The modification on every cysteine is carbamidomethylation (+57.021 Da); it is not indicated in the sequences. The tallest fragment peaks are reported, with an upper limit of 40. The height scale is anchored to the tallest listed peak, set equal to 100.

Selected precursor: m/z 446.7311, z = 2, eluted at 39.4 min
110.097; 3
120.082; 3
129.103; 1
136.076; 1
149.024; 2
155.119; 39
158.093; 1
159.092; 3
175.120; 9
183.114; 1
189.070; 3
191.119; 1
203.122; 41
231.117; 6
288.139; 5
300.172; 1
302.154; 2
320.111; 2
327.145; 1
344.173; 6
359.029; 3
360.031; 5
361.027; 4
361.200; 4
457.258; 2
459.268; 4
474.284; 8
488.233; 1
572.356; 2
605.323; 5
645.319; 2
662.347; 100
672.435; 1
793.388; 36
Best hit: VMGMLWR
Conf.: firm
Competing matches: none
Modifications: none
Elemental formula: C40H65N11O8S2
Calculated mass: 891.4459 Da
Explained intensity: 76%
From protein: Epsin-3 (EPN3, Q9H201)
Organism: Homo sapiens
Order not shown by the fragments: none
Assignments: y1-NH3+ 158.093 | W immonium 159.092 | y1+ 175.120 | internal MG 189.070 | a2+ 203.122 | b2+ 231.117 | b3+ 288.139 | internal LW 300.172 | internal GML 302.154 | internal MGM 320.111 | y2-NH3+ 344.173 | y2+ 361.200 | y3-NH3+ 457.258 | y3+ 474.284 | internal GMLW 488.233 | y4+ 605.323 | y5-NH3+ 645.319 | y5+ 662.347 | y6+ 793.388

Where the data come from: Organism of origin: Homo sapiens. The method of fragmentation was HCD.